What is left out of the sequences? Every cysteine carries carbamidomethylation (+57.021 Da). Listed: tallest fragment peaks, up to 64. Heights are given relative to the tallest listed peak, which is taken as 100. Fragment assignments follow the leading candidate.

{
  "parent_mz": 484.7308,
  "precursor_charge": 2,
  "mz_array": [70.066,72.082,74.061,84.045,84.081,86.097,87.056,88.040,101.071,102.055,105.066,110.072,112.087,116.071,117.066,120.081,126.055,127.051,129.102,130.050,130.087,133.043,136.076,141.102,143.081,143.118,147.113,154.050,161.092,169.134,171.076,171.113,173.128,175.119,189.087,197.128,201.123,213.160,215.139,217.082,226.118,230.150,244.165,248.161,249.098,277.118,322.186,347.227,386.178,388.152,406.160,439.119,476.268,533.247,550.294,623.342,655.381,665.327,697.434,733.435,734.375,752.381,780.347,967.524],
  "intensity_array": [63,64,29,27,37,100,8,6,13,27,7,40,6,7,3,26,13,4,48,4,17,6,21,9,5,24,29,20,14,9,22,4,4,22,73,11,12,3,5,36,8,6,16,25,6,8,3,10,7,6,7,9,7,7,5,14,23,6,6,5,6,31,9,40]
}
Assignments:
ion	m/z
y1	147.113
y2	248.161
y3	347.227
y4	476.268
y5	623.342
y6	752.381
b2	217.082
y1-H2O	129.102
y1-NH3	130.087
y2-H2O	230.150
y6-H2O	734.375
a2	189.087
EEF-H2O internal	388.152
EEF internal	406.160
immonium V	72.082
immonium T	74.061
immonium E-H2O	84.045
immonium K-NH3	84.081
immonium E	102.055
immonium F	120.081
Proposed peptides: {"SEEFEVTK": "99%"}
PTMs: none
Share of listed intensity explained: 46%
Backbone bonds with an ion: 6 of 7
From protein: Myeloid-derived growth factor (Mydgf, Q9CPT4)
Protein positions: 131-138
Residues the ladder does not order: S1-E2

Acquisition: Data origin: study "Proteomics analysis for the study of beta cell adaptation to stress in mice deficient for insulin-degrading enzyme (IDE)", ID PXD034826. Sample species: Mus musculus. Sample details: strain: NOD; material: pancreatic islets. The digesting enzyme was trypsin. The measurements were made on timsTOF. Charge deconvolution was applied to those fragments whose charge was readable.